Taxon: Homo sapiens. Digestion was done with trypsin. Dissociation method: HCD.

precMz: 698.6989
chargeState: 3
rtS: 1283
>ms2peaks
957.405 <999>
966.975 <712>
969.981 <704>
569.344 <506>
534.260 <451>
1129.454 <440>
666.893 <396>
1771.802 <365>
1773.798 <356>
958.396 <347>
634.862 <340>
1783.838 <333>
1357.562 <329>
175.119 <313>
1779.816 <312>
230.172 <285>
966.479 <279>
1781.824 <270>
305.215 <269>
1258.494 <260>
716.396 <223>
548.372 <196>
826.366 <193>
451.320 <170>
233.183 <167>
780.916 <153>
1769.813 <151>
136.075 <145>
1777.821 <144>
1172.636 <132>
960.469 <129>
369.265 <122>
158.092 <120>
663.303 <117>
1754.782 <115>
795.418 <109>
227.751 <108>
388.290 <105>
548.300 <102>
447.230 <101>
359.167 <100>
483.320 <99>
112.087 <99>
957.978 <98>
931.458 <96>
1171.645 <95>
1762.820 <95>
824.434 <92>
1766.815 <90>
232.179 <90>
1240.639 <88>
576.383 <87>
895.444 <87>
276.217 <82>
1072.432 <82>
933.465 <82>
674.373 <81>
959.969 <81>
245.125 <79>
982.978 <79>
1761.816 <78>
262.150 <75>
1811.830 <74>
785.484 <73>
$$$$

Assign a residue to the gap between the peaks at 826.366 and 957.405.
The spacing comes out at 131.039. That corresponds to methionine (M), residue mass 131.040.

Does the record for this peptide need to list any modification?
Yes. Mods: a TMTpro tag on the N-terminus and a TMTpro tag on K1.

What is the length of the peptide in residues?
Its length is 13 residues.

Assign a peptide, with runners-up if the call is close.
{"[TMTpro]-K[TMTpro]VEGDMYESANSR": "high"}

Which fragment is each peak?
175.119 is y1 | 262.150 is y2 | 447.230 is y4 | 534.260 is y5 | 663.303 is y6 | 826.366 is y7 | 957.405 is y8 | 1072.432 is y9 | 1129.454 is y10 | 1258.494 is y11 | 1357.562 is y12 | 369.265 is b1(2+) | 483.320 is b3(2+) | 569.344 is b5(2+) | 634.862 is b6(2+) | 716.396 is b7(2+) | 780.916 is b8(2+) | 824.434 is b9(2+) | 158.092 is y1-NH3 | 245.125 is y2-NH3 | 359.167 is y3-NH3 | 112.087 is imm R-NH3 | 136.075 is imm Y | 305.215 is intact tag

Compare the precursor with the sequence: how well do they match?
By calculation the m/z is 698.6976, which means an error of +1.9 ppm.

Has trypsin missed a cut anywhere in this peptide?
1, namely after K1.

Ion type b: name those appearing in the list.
b1, b3, b5, b6, b7, b8 and b9.